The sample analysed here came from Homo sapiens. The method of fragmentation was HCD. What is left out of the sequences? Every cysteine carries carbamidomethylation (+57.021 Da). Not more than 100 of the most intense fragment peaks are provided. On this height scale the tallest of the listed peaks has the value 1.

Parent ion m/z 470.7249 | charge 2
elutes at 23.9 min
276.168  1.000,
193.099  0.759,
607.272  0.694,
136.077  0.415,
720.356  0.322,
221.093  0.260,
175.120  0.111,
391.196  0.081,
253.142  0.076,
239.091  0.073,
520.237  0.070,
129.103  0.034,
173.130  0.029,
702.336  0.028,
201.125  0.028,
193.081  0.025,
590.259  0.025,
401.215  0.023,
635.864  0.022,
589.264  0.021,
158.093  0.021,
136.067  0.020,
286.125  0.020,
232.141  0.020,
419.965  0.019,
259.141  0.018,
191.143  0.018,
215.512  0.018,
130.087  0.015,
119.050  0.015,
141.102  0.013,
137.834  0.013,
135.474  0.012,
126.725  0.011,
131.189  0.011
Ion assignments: 175.12 y1 | 276.17 y2 | 391.20 y3 | 520.24 y4 | 607.27 y5 | 720.36 y6 | 221.09 b2 | 158.09 y1-17 | 259.14 y2-17 | 589.26 y5-18 | 193.10 a2 | 173.13 internal IS-28 | 201.13 internal IS | 136.08 imm(Y)
Top candidate: GYISEDTR
Confidence: secure
PTMs: none | Formula: C39H61N11O16 | Calculated monoisotopic mass: 939.4298 Da | Share of listed intensity explained: 88% | Bond coverage: 6 of 7